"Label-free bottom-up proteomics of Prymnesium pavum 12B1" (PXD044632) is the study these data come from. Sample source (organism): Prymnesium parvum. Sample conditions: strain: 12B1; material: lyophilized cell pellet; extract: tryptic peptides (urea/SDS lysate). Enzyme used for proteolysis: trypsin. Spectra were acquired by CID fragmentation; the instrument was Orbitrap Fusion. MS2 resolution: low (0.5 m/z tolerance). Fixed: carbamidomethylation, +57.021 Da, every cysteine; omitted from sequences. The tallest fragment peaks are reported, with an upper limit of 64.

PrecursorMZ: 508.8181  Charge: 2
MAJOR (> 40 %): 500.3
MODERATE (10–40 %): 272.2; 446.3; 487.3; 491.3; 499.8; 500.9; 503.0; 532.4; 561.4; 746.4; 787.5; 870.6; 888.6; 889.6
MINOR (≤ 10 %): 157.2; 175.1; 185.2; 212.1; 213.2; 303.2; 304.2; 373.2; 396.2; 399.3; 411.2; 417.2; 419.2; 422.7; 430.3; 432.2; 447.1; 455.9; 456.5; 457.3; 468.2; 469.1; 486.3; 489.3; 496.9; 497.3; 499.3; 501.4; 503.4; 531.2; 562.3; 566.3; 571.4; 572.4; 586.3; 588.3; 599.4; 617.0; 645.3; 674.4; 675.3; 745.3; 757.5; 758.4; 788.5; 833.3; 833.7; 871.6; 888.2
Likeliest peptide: KTIIDSVIK (0.99)
Modifications: none; Chemical formula: C46H85N11O14; Intensity explained: 49%; Backbone bonds with an ion: 7 of 8; Species: Prymnesium parvum; Observed mass: 1015.622 Da; Residues the ladder does not order: S6-V7
Interpreted peaks: 212.1 b2-H2O, 213.2 b2-NH3, 272.2 y5-H2O(2+), 446.3 y4, 447.1 y4 isotope, 456.5 b4, 500.3 precursor-H2O(2+), 561.4 y5, 562.3 y5 isotope, 571.4 b5, 572.4 b5 isotope, 674.4 y6, 675.3 y6 isotope, 757.5 b7, 758.4 b7 isotope, 787.5 y7, 788.5 y7 isotope, 870.6 b8, 888.6 y8, 889.6 y8 isotope